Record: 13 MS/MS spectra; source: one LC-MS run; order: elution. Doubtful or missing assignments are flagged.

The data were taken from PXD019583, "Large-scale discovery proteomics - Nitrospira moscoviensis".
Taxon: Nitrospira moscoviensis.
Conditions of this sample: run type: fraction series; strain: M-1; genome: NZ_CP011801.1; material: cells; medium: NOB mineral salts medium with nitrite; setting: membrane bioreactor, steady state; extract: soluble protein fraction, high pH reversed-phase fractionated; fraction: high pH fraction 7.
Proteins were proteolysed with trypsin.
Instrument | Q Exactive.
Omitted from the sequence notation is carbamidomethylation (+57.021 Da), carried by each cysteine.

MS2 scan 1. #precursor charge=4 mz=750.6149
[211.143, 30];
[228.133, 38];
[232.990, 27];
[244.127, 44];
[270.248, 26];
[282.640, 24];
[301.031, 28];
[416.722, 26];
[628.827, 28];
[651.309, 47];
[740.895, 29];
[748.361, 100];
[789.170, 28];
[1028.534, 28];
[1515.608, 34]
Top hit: VGSLPILFGEHHESHAASAFYPSPYER with an M+1 precursor
Probability correct: 60%
Peak assignments:
y4^2 282.640
y5 651.309
y6 748.361
b3 244.127

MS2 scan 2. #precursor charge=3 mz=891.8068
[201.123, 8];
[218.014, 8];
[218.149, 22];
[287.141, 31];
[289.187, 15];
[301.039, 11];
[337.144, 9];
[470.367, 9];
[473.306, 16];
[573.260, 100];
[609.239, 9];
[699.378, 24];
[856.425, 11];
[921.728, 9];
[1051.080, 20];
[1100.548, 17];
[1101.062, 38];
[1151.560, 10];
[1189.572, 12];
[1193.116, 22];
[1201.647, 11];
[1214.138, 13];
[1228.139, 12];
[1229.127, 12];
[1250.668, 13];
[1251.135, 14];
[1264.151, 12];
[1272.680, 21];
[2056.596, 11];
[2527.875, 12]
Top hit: ARETDPVSAFGGVIAFNRPVDLAAAK with an M+1 precursor
Probability correct: 55%
Peak assignments:
y2 218.149
y3 289.187
y5 473.306
y11 1201.647
b5 573.260
b8 856.425
b21^2 1100.548
b24^2 1228.139
y2-17 201.123
y24-18^2 1214.138

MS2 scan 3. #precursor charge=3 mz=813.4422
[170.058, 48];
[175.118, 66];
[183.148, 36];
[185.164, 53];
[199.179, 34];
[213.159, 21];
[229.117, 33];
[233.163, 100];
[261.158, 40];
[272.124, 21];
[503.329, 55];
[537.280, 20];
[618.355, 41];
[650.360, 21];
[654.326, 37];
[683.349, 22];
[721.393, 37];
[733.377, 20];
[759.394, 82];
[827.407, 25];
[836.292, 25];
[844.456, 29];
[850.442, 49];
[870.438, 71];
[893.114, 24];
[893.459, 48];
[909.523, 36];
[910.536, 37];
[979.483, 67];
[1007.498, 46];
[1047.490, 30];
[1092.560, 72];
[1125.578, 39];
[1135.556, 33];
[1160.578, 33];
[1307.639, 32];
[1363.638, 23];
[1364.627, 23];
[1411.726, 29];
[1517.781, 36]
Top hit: ILGDKFNLLDSKLEEALAYQR with an M+2 precursor
Probability correct: 90%
Peak assignments:
y1 175.118
y4 537.280
y5 650.360
y6 721.393
y7 850.442
y8 979.483
y9 1092.560
y13-18 1517.781
y13-18^2 759.394
a2 199.179

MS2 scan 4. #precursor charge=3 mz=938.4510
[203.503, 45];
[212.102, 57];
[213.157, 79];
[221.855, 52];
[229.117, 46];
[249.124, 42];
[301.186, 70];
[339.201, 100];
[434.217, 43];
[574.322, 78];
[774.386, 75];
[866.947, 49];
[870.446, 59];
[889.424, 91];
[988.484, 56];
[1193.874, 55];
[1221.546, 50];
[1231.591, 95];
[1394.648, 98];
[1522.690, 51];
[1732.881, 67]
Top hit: LVEFAGWEM[Oxidation]PIQYSGVVDEYHAVR with an M+2 precursor
Probability correct: 80%
Could also be: LVEFAGW[Oxidation]EMPIQYSGVVDEYHAVR with an M+2 precursor - 10%
Peak assignments (first sequence):
y6 774.386
y7 889.424
y8 988.484
y11 1231.591
y12 1394.648
y15 1732.881
y15^2 866.947
b2 213.157
internal-VE 229.117
internal-PIQ 339.201

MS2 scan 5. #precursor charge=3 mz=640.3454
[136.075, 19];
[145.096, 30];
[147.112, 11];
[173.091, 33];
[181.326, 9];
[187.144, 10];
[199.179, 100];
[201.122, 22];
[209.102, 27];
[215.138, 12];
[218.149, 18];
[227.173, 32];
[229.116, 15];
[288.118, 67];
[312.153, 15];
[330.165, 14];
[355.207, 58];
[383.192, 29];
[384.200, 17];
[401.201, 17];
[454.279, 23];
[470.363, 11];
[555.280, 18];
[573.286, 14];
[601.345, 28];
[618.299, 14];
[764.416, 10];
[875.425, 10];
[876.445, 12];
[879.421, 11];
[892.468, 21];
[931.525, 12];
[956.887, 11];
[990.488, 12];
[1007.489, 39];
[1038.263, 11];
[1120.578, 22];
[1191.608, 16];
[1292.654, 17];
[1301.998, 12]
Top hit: ILTADLTAIN[Deamidated]QYFVHAK
Probability correct: 98%
Peak assignments:
y1 147.112
y2 218.149
y3 355.207
y4 454.279
y5 601.345
y6 764.416
y7 892.468
y8 1007.489
y9 1120.578
y10 1191.608
y11 1292.654
b2 227.173
y2-17 201.122
y7-17 875.425
a2 199.179
internal-TA-28 145.096
internal-TA 173.091
internal-LT-28 187.144
internal-HA 209.102
internal-LT 215.138
internal-DL 229.116
internal-TAD 288.118
internal-DLT-18 312.153
internal-DLT 330.165
internal-FVH 384.200
internal-LTAD 401.201
immonium Y 136.075

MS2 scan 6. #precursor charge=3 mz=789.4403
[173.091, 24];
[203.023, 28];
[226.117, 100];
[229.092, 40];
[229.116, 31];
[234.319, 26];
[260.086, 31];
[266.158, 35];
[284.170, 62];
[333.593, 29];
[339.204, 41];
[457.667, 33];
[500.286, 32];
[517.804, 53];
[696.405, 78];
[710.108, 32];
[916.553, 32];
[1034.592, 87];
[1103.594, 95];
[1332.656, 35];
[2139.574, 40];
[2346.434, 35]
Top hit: VKDLVQLLDGSYPQIGELIHK with an M+1 precursor
Probability correct: 60%
Peak assignments:
y2 284.170
y6 696.405
y9 1034.592
y9^2 517.804
internal-DGS 260.086
internal-PQI 339.204

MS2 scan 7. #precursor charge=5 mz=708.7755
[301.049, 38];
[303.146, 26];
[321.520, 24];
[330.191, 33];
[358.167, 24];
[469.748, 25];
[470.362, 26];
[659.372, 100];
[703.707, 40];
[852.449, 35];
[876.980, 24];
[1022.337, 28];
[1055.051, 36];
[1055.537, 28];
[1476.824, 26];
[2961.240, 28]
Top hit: DLKDGIAASGFLELPMQVDHSITLSQLPLHHR with an M+1 precursor
Probability correct: 60%
Peak assignments:
y5 659.372
y5^2 330.191
y15^2 876.980
y18^2 1055.051
y18^3 703.707

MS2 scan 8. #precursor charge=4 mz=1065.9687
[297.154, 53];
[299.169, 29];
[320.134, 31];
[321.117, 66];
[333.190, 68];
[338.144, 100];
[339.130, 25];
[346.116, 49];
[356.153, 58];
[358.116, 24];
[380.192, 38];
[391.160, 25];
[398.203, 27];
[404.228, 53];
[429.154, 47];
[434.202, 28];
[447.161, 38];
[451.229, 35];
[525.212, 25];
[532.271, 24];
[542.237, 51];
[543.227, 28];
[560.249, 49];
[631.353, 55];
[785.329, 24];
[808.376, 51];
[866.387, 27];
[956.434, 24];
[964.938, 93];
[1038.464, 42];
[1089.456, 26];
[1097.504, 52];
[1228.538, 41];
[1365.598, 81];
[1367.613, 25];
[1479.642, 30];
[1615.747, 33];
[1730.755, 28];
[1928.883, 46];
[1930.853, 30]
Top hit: ANCTLPGAATGCSTANTFENFFPTN[Deamidated]HIHMGYMDVQAWK
Probability correct: 90%
Peak assignments:
y2 333.190
y3 404.228
y5 631.353
y9 1097.504
y10 1228.538
y11 1365.598
y13 1615.747
y13^2 808.376
y14 1730.755
y16 1928.883
y16^2 964.938
y17^2 1038.464
b3 346.116
b4 447.161
b5 560.249
y16-17^2 956.434
b4-18 429.154
b5-18 542.237
b5-17 543.227
internal-PGAA 297.154
internal-VQA 299.169
internal-FEN 391.160
internal-PGAAT 398.203
internal-ANTF 434.202

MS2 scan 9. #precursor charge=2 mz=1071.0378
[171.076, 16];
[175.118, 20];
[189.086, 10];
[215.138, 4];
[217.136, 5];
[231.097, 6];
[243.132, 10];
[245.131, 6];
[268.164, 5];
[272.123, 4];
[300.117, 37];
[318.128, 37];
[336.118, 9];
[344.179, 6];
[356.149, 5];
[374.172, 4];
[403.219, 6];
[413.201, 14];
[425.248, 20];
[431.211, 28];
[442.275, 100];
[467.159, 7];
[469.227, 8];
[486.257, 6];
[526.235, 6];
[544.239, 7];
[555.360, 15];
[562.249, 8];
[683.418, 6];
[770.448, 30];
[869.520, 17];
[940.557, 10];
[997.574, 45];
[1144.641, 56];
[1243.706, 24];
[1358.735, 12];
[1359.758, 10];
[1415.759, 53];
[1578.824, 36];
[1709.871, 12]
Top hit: STELMYGDVFGAVSQIPGLR with an M+1 precursor
Probability correct: 99%
Peak assignments:
y1 175.118
y4 442.275
y5 555.360
y6 683.418
y7 770.448
y8 869.520
y9 940.557
y10 997.574
y11 1144.641
y12 1243.706
y13 1358.735
y14 1415.759
y15 1578.824
y16 1709.871
b2 189.086
b3 318.128
b4 431.211
b5 562.249
y4-17 425.248
b2-18 171.076
b3-18 300.117
b4-18 413.201
b5-18 544.239
a4 403.219
internal-EL-28 215.138
internal-LM-28 217.136
internal-TE 231.097
internal-EL 243.132
internal-LM 245.131
internal-IPG 268.164
internal-GDV 272.123
internal-YGD 336.118
internal-TEL 344.179
internal-ELM 374.172
internal-MYGD 467.159

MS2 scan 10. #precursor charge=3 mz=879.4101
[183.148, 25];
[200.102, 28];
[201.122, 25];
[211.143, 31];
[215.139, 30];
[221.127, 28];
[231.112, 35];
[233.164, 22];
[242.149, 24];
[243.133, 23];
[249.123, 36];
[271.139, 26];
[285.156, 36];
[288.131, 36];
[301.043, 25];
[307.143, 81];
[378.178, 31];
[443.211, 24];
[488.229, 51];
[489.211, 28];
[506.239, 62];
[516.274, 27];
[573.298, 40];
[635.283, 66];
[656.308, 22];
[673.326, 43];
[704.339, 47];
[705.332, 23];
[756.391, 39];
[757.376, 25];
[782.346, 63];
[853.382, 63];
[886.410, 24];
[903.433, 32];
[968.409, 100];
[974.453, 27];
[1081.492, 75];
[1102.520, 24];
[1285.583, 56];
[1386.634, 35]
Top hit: VANM[Oxidation]GALTEAQFTGFLDAFEQACK with an M+1 precursor
Probability correct: 99%
Peak assignments:
y2 307.143
y3 378.178
y4 506.239
y5 635.283
y6 782.346
y7 853.382
y8 968.409
y9 1081.492
y11 1285.583
y12 1386.634
b3 285.156
b5 489.211
b7 673.326
b9 903.433
b10 974.453
b11 1102.520
y4-18 488.229
b7-17 656.308
b9-17 886.410
internal-AQ 200.102
internal-LT 215.139
internal-FT-28 221.127
internal-FT-18 231.112
internal-GAL 242.149
internal-FT 249.123

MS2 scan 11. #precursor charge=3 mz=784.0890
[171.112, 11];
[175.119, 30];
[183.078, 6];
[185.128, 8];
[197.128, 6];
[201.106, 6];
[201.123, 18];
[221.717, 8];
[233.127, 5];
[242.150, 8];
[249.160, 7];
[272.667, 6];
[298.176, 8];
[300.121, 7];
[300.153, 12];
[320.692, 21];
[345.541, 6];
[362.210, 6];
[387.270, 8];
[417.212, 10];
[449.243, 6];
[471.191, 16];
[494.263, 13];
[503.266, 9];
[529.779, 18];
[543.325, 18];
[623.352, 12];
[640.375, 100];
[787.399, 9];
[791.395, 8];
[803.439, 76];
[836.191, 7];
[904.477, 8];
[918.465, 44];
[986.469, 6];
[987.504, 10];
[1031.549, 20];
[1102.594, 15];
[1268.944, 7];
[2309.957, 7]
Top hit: ISFTVQDLTAAVALDYPPSLAR with an M+2 precursor
Probability correct: 99%
Peak assignments:
y1 175.119
y5 543.325
y6 640.375
y6^2 320.692
y7 803.439
y8 918.465
y9 1031.549
y10 1102.594
b2 201.123
b4 449.243
b7 791.395
b8 904.477
y6-17 623.352
b9-18 987.504
internal-AV 171.112
internal-AL 185.128
internal-AAV 242.150
internal-PSL 298.176
internal-ALD 300.153

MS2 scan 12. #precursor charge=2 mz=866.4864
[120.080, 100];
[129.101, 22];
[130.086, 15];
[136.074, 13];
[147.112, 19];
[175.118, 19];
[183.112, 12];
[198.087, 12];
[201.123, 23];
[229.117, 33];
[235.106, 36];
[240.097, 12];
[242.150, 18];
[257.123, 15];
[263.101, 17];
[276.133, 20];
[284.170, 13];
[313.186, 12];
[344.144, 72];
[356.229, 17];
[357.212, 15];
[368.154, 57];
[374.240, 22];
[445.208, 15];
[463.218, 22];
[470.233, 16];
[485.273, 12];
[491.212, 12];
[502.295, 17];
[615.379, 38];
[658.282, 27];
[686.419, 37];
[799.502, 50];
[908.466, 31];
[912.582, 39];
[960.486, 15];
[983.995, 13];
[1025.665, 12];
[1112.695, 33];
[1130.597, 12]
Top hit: LDDFQSLILALQQVK with an M+1 precursor
Probability correct: 99%
Peak assignments:
y1 147.112
y3 374.240
y4 502.295
y5 615.379
y6 686.419
y7 799.502
y8 912.582
y9 1025.665
y10 1112.695
b2 229.117
b3 344.144
b4 491.212
y1-18 129.101
y1-17 130.086
y3-18 356.229
y3-17 357.212
y4-17 485.273
a2 201.123
a4 463.218
internal-DF-28 235.106
internal-LQ 242.150
internal-QQ 257.123
internal-DF 263.101
internal-FQ 276.133
internal-ALQ 313.186
immonium F 120.080

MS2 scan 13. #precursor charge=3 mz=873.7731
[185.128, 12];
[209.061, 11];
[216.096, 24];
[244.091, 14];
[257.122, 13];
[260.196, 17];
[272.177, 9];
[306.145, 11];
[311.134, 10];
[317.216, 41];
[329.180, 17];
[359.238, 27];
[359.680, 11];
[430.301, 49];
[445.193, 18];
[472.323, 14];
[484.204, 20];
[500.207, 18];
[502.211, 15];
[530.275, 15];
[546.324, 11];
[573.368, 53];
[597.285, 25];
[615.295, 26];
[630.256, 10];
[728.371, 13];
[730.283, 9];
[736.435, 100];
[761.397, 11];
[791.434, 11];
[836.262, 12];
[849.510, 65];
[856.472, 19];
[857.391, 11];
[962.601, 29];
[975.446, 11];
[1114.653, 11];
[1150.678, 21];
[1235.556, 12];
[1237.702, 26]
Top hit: GDQQAFSQLYDQSSTLLYTLALR with an M+1 precursor
Probability correct: 90%
Peak assignments:
y3 359.238
y4 472.323
y5 573.368
y6 736.435
y7 849.510
y8 962.601
y10 1150.678
y11 1237.702
b5 500.207
b9 975.446
b6-17 630.256
internal-LA 185.128
internal-SQ 216.096
internal-DQ 244.091
internal-QQ 257.122
internal-AFS 306.145
internal-SQL 329.180